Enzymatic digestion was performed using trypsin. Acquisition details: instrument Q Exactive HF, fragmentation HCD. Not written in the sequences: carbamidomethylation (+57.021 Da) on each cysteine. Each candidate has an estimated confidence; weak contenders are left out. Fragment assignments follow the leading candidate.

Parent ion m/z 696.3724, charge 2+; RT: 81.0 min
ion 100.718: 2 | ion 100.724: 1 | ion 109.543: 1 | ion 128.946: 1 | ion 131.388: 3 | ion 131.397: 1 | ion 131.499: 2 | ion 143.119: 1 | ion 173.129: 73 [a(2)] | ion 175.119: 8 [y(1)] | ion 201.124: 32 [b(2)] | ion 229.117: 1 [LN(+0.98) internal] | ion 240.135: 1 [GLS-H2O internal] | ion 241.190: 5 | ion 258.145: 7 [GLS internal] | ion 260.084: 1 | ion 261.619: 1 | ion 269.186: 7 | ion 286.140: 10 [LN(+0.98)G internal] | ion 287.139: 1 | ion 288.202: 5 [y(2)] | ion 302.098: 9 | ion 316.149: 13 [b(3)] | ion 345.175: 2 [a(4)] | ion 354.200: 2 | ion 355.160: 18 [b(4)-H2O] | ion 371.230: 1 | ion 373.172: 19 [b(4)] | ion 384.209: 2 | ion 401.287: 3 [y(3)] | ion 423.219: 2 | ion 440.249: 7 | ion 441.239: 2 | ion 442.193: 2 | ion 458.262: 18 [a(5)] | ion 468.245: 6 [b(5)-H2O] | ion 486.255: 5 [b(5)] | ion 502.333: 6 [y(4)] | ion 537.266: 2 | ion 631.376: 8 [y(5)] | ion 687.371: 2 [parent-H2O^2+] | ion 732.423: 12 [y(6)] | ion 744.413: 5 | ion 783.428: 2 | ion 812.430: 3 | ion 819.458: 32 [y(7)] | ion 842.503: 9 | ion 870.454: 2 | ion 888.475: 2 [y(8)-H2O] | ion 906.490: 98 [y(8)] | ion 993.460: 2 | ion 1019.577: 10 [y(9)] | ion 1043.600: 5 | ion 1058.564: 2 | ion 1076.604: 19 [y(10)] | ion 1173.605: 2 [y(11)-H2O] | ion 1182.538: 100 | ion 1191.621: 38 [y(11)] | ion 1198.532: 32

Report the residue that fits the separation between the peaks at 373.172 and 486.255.
The gap amounts to 113.083; the matching residue is leucine or isoleucine (L/I) at residue mass 113.084.

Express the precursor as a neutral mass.
Evaluating 2 × (m/z − 1.00728) gives 1390.730 Da.

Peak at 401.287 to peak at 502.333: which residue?
A gap of 101.046 fits threonine (T), residue mass 101.048.

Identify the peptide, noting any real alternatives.
#1 SLN(+0.98)GLSSTETLIR - 99%

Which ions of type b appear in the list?
b2, b3, b4 and b5.

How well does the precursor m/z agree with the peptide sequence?
The calculated m/z is 696.3725, so the error is -0.1 ppm.

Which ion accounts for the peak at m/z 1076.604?
Peak m/z 1076.604 -> y(10): the last 10 residues (GLSSTETLIR), charge 1+.

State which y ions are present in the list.
y1, y2, y3, y4, y5, y6, y7, y8, y9, y10 and y11.